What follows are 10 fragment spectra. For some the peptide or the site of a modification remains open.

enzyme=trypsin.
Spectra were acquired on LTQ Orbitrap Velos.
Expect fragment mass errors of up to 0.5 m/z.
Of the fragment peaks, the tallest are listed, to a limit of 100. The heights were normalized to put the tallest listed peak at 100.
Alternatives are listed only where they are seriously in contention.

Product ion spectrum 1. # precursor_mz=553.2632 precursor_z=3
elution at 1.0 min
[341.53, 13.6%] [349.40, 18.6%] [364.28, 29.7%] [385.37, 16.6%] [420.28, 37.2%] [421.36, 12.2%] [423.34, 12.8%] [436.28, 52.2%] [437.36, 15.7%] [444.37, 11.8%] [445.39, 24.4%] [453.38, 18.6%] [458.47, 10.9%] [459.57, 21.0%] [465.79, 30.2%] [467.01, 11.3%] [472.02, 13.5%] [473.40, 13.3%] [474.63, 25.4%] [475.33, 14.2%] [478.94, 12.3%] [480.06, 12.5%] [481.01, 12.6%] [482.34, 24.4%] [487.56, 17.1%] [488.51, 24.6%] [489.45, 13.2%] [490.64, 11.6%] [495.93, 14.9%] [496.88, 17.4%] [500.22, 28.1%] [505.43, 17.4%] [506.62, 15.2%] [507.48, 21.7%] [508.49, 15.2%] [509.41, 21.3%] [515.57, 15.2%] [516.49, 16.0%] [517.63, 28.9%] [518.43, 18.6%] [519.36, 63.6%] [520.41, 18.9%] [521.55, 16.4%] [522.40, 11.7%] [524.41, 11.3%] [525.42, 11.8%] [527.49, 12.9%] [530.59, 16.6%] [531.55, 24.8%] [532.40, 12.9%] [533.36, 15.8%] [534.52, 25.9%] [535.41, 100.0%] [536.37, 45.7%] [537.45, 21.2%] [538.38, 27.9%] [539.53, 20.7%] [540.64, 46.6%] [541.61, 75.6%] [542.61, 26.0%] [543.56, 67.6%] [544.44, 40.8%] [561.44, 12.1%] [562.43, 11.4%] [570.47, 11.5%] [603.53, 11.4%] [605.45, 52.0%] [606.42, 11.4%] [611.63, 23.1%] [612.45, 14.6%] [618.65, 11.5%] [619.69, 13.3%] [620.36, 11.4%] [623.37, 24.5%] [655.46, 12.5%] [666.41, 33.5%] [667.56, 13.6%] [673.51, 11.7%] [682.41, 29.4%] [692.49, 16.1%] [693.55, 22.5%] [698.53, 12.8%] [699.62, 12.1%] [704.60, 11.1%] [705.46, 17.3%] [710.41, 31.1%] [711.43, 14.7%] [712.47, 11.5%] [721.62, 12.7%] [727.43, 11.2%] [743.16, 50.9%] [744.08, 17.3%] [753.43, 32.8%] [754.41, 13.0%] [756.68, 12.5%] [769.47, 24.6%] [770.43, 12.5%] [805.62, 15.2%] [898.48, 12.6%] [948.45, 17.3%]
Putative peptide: unknown

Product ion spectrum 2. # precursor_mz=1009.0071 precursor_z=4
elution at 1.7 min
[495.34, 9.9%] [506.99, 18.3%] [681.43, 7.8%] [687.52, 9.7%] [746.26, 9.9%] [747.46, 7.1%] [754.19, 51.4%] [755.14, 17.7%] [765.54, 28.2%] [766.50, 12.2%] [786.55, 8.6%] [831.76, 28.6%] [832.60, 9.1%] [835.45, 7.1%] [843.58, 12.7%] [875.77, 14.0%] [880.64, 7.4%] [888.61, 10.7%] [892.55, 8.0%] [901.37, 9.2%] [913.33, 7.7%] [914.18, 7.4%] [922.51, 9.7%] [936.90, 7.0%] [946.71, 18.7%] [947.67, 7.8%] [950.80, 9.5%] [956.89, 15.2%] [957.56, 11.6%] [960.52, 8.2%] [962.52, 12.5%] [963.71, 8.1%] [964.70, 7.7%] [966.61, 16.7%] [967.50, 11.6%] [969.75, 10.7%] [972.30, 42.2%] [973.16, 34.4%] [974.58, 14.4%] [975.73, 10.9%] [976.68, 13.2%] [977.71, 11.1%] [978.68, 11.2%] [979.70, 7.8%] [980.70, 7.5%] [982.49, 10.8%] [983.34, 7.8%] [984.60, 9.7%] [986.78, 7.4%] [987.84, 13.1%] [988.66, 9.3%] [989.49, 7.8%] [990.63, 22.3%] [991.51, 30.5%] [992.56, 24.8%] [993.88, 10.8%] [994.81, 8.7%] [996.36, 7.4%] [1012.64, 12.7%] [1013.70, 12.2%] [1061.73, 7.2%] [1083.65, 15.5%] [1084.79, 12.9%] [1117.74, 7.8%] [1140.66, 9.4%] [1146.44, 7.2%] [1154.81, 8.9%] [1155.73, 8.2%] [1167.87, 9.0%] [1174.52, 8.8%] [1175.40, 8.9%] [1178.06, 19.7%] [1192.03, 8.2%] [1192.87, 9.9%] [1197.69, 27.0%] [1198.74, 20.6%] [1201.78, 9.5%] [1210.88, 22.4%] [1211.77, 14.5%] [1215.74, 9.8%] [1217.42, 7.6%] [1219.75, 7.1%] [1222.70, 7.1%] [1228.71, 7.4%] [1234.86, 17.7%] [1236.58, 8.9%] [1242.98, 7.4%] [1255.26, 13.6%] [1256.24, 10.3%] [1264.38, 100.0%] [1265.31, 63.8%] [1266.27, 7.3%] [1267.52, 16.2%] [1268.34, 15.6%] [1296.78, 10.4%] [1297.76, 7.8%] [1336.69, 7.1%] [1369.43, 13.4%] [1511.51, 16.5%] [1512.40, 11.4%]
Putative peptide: unknown

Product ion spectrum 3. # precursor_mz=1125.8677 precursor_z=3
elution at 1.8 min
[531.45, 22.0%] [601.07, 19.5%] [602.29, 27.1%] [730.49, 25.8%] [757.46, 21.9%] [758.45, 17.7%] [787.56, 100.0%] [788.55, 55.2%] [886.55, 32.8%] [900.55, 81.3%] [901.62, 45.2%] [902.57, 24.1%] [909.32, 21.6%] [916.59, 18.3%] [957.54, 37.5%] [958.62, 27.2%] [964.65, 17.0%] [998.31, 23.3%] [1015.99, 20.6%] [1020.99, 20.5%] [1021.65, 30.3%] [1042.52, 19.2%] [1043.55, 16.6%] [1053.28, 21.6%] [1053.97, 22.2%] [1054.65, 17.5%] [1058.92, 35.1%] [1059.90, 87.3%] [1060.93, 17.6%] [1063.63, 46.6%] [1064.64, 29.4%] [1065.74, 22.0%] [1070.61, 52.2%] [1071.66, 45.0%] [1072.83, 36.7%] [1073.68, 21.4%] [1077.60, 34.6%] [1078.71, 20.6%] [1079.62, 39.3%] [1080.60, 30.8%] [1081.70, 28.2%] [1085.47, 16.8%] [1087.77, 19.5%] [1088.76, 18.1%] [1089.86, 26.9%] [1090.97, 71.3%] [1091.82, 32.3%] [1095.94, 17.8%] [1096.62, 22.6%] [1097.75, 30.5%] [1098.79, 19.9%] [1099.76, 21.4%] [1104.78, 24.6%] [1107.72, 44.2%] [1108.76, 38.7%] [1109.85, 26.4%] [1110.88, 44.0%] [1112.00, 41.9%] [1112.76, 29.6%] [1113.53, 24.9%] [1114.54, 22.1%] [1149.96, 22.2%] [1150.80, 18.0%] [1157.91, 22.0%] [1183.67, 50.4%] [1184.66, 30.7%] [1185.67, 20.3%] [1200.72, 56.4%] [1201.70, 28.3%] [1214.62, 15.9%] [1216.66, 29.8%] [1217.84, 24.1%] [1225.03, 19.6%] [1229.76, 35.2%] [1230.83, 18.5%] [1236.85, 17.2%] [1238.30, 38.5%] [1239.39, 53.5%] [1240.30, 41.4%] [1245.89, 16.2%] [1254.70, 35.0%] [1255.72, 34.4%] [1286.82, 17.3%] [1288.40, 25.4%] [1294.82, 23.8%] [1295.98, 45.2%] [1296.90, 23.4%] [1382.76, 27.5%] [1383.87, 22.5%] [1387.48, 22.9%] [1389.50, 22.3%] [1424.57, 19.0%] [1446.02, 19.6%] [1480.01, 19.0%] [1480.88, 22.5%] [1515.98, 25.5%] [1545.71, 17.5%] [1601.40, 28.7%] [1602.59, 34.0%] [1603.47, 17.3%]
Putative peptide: AEDREAVEALLAQYGLADC(+57.02)VHYLGQ(+0.98)ALAGDR
ID confidence: very low
Not ruled out: AEDREAVEALLAQ(+0.98)YGLADC(+57.02)VHYLGQALAGDR - very low
Peak identities (best match): 531.45 is y(5), 602.29 is y(6), 909.32 is y(17)++, 1054.65 is y(19)++, 900.55 is b(8), 1238.30 is b(22)++, 1480.01 is b(27)++, 1601.40 is b(30)++

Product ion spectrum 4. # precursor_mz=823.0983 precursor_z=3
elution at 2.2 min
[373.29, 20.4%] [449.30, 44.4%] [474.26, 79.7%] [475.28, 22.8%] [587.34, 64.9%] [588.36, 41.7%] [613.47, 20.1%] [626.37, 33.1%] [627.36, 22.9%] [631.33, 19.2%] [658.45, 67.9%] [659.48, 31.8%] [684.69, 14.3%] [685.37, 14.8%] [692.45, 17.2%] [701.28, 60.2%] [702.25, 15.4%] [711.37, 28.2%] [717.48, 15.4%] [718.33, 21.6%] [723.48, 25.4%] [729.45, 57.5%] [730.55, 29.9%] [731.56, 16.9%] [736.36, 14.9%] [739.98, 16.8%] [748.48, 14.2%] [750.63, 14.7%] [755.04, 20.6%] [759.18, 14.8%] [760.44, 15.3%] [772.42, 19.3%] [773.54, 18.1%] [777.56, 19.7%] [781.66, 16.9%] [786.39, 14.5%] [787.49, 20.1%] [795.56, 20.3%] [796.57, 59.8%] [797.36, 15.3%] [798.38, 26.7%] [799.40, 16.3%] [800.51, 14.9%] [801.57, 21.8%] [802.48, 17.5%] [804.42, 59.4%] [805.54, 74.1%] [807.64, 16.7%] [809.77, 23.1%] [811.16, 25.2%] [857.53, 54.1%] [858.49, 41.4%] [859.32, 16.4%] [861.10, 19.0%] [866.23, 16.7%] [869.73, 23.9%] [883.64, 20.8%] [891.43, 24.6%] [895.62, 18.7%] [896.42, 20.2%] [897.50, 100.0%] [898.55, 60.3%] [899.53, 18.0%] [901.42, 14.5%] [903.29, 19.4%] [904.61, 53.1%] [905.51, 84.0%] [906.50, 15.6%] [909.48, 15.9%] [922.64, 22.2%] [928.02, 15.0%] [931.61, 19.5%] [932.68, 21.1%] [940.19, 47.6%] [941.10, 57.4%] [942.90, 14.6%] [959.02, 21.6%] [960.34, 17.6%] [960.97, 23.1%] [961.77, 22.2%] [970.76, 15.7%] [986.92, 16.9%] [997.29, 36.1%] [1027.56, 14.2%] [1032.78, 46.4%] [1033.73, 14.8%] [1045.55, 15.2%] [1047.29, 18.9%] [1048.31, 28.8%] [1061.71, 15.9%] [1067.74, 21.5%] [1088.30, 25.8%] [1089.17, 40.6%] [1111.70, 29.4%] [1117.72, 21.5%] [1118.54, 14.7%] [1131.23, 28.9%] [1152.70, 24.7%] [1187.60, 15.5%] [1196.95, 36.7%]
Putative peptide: LTYTGSLGEVMQESIQAALTVVR at M+1
ID confidence: medium
Not ruled out: LTYTGSLGEVMQ(+0.98)ESIQAALTVVR - very low; LTYTGSLGEVMQESIQ(+0.98)AALTVVR - very low
Peak identities (best match): 373.29 is y(3), 474.26 is y(4), 587.34 is y(5), 658.45 is y(6), 729.45 is y(7), 857.53 is y(8), 723.48 is y(13)++, 866.23 is y(16)++, 922.64 is y(17)++, 736.36 is b(7), 805.54 is b(15)++, 997.29 is b(19)++, 718.33 is b(7)-H2O, 796.57 is b(15)-H2O++, 475.28 is y(4) iso1, 659.48 is y(6) iso1, 730.55 is y(7) iso1

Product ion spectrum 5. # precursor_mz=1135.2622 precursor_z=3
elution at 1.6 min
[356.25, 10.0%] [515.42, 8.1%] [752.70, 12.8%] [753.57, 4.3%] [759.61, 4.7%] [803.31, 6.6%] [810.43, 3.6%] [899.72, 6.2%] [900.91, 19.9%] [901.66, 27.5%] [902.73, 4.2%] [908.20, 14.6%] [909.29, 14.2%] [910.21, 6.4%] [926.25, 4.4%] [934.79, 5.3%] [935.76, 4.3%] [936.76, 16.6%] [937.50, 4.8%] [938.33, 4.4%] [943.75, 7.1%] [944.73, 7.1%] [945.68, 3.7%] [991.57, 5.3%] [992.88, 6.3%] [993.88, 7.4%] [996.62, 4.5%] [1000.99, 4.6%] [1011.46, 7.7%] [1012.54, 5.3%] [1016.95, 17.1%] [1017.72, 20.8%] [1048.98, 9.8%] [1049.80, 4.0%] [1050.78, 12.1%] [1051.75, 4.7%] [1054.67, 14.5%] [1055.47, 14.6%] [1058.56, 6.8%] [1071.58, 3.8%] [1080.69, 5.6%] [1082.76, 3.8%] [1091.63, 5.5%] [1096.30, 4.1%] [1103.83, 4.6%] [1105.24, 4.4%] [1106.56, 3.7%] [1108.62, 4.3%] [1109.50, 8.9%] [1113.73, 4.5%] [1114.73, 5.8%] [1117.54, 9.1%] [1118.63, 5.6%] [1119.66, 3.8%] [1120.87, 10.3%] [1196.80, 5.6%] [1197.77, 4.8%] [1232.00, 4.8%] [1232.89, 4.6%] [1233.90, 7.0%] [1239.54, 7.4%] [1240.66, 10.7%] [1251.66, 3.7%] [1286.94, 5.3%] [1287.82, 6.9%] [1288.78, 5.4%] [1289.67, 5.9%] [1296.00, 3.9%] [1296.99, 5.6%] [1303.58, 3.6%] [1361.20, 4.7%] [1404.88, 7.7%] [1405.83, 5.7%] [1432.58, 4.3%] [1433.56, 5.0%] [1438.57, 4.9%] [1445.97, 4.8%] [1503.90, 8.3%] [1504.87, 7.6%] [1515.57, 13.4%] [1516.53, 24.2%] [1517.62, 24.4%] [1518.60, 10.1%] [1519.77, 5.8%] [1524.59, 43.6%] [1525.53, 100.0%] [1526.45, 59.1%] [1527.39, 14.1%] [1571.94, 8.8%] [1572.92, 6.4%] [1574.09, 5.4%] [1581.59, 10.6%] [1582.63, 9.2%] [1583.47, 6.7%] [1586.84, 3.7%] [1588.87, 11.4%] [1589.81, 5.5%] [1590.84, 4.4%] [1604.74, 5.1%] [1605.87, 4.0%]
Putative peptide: YIMMHAPSERLEEVIALLP(+15.99)GAERPTILPLAG
ID confidence: very low
Not ruled out: YIM(+15.99)MHAPSERLEEVIALLPGAERPTILPLAG - very low; YIMM(+15.99)HAPSERLEEVIALLPGAERPTILPLAG - very low
Peak identities (best match): 937.50 is y(9), 1524.59 is b(27)++, 1016.95 is b(27)+++, 1289.67 is y(13)-H2O, 1515.57 is b(27)-H2O++, 1048.98 is b(18)++ or b(28)+++

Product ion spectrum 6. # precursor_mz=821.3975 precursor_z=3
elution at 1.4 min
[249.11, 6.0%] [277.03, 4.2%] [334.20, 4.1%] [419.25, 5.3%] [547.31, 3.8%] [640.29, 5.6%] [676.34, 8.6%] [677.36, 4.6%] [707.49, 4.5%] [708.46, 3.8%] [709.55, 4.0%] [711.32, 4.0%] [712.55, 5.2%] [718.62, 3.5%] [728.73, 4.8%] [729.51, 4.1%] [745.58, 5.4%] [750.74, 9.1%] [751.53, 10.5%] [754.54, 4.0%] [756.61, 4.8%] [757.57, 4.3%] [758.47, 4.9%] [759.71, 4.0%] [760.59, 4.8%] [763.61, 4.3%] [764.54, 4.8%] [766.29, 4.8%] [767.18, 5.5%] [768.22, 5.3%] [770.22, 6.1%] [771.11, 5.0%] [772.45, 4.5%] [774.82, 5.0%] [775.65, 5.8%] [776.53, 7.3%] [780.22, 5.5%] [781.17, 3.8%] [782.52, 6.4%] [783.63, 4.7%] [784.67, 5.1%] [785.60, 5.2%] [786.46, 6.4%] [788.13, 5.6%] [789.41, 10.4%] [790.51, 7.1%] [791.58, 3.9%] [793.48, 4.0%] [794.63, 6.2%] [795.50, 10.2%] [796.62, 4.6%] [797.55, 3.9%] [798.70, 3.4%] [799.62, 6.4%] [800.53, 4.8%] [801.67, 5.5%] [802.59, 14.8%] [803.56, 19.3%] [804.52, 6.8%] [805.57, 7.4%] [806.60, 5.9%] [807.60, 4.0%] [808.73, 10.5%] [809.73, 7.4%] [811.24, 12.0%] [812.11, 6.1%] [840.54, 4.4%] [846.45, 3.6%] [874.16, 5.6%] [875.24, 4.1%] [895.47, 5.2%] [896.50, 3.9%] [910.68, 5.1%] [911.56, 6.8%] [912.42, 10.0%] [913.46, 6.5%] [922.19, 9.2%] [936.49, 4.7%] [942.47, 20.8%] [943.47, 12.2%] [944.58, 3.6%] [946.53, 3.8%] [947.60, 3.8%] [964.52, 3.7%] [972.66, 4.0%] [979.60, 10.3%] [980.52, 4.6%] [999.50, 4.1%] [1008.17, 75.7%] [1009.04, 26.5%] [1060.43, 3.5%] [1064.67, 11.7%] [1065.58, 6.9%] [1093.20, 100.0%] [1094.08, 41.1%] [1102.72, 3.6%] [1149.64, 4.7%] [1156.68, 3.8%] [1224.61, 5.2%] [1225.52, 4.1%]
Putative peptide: YLGIGDYESWSEADKQAFLIR at M+1
ID confidence: very low
Peak identities: 979.60 is y(16)++, 1008.17 is y(17)++, 1064.67 is y(18)++, 1093.20 is y(19)++, 334.20 is b(3), 911.56 is b(8), 249.11 is a(2), 922.19 is y(15)++ or b(16)++

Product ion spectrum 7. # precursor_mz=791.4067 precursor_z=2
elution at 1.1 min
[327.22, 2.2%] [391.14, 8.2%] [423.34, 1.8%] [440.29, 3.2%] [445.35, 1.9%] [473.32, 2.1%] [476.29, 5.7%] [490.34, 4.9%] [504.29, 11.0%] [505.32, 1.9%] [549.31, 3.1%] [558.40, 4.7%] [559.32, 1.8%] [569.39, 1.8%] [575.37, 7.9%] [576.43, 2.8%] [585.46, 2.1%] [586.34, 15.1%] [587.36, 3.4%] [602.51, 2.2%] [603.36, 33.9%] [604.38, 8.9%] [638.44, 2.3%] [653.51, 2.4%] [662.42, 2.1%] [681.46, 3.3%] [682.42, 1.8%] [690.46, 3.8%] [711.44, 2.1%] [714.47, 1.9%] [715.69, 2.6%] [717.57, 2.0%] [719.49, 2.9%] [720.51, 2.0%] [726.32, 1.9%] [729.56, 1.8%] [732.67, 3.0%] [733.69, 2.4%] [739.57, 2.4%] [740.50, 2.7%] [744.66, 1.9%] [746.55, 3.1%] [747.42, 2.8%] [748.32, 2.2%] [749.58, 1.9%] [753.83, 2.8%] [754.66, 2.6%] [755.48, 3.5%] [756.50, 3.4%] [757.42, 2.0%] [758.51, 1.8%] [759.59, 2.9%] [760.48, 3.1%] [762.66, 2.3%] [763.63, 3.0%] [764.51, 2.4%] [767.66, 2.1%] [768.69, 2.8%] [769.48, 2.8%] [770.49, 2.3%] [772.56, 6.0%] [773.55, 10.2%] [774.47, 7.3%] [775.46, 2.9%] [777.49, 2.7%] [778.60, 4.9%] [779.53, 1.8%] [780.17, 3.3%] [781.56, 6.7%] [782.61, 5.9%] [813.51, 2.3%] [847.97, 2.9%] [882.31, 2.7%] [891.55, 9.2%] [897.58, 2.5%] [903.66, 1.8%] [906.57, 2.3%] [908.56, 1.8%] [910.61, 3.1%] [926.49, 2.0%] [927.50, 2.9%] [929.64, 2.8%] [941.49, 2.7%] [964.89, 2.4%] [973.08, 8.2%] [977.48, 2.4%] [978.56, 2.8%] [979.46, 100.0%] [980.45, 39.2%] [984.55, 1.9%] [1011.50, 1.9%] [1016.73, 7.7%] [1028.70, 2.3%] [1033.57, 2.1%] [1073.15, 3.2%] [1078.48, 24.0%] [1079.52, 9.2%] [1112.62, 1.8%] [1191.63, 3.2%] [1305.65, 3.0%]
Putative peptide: unidentified

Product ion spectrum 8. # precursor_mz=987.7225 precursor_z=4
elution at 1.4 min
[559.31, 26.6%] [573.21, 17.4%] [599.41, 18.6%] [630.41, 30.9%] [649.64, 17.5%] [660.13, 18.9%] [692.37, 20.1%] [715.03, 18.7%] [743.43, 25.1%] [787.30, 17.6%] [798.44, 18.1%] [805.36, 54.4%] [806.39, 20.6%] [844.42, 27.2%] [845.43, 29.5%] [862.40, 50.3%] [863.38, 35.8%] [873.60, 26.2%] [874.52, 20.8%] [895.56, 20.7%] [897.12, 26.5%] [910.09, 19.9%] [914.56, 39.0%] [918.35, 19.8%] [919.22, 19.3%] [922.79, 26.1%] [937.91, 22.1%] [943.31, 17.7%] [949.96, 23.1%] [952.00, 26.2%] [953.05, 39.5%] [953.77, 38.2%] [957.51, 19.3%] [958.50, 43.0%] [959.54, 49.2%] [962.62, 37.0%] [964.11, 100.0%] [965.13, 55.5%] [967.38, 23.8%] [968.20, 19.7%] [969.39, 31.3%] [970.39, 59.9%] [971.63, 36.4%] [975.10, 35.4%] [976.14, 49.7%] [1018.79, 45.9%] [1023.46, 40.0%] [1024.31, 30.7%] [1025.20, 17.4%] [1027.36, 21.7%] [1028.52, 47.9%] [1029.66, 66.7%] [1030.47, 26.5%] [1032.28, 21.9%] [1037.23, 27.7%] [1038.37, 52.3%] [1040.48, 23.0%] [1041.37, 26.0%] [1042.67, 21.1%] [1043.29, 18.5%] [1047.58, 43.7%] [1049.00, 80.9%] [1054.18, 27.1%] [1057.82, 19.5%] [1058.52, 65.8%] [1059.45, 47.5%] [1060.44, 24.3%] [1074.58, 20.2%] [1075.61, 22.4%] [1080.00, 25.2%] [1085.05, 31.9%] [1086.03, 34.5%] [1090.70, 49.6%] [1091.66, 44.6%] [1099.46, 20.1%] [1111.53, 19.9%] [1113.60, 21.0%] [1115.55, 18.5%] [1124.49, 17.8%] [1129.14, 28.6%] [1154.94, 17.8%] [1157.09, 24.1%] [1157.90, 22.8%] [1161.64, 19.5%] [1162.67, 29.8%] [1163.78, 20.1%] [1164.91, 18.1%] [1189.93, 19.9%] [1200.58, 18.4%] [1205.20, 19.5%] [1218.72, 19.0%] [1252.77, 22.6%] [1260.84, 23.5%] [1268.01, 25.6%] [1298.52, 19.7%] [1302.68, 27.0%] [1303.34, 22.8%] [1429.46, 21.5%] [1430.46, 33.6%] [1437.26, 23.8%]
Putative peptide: unknown

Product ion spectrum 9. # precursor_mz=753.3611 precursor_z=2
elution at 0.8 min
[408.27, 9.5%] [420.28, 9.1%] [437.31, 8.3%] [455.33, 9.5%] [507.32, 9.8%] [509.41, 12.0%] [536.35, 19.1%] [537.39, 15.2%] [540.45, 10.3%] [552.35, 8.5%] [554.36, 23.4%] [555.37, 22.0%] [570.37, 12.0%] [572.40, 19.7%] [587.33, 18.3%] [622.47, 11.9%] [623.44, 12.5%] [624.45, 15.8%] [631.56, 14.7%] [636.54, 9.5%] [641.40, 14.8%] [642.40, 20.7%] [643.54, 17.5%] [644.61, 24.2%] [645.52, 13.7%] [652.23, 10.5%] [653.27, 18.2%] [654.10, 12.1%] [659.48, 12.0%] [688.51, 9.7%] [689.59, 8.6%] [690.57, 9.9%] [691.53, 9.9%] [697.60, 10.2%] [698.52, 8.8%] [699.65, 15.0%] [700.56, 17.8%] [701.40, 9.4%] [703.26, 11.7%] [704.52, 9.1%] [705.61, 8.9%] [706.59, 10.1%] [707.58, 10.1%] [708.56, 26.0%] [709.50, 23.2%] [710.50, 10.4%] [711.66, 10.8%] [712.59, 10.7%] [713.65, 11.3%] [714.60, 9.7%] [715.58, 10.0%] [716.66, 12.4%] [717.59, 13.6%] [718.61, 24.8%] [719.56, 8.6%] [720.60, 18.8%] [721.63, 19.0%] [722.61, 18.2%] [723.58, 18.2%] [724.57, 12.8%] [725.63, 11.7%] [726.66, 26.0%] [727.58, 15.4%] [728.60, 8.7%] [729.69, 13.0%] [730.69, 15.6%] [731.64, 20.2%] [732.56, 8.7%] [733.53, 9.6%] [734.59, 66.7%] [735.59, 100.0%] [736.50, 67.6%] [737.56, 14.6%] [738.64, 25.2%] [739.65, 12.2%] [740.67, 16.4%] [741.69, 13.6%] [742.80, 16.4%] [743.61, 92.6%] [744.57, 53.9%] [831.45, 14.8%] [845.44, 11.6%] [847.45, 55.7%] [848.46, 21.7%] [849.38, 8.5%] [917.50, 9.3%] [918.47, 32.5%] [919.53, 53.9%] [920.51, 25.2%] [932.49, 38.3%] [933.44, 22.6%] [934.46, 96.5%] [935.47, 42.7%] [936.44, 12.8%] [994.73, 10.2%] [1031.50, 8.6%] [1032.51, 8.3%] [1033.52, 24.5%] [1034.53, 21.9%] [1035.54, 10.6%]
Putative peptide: no confident match

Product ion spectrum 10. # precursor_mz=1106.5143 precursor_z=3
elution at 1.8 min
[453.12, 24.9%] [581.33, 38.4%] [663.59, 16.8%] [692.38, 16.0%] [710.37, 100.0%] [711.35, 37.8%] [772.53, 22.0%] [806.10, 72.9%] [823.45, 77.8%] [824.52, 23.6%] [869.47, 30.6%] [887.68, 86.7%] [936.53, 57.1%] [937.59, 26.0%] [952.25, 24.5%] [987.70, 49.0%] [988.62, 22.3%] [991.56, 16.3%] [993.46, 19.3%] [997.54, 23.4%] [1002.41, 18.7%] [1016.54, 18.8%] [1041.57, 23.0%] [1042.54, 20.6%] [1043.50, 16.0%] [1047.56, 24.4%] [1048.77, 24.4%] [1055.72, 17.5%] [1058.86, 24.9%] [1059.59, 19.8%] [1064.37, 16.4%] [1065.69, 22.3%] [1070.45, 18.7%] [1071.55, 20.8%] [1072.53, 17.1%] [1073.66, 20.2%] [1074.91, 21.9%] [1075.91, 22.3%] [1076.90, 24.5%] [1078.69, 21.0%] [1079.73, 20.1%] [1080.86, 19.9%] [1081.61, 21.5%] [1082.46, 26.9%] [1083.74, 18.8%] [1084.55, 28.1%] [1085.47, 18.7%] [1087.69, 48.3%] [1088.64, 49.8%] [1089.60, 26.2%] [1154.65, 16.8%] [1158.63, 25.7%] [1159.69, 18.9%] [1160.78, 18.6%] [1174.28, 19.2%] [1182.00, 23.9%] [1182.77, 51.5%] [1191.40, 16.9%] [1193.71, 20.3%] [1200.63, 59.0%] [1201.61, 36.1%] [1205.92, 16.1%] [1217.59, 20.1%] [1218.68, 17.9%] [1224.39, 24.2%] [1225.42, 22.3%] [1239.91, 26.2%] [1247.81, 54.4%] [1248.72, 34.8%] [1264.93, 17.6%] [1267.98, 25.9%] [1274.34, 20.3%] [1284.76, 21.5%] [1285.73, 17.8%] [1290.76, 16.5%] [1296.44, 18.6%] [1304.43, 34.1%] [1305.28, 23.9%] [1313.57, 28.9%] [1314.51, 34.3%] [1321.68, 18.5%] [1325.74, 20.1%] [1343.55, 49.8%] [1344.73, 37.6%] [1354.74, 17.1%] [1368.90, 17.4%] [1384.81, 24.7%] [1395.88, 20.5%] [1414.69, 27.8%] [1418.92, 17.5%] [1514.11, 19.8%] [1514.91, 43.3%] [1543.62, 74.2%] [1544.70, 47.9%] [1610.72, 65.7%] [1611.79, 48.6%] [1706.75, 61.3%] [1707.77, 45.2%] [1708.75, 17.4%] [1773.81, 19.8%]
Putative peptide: IEDGINQVQC(+57.02)SVAEYPEAITYLLEQYDR at M+1
ID confidence: medium
Peak identities: 453.12 is y(3), 581.33 is y(4), 710.37 is y(5), 823.45 is y(6), 936.53 is y(7), 1200.63 is y(9), 1313.57 is y(10), 1384.81 is y(11), 1610.72 is y(13), 806.10 is y(13)++, 887.68 is y(14)++, 952.25 is y(15)++, 987.70 is y(16)++, 1274.34 is y(21)++, 869.47 is b(8), 997.54 is b(9), 1343.55 is b(12), 1414.69 is b(13), 1543.62 is b(14), 772.53 is b(14)++, 1706.75 is b(15), 1002.41 is b(18)++, 1191.40 is b(21)++, 1247.81 is b(22)++, 1304.43 is b(23)++, 1368.90 is b(24)++, 692.38 is y(5)-H2O, 1081.61 is y(8)-H2O, 993.46 is b(18)-H2O++, 711.35 is y(5) iso1, 824.52 is y(6) iso1, 937.59 is y(7) iso1, 1201.61 is y(9) iso1, 1344.73 is b(12) iso1, 1544.70 is b(14) iso1, 1611.79 is y(13) iso1, 1707.77 is b(15) iso1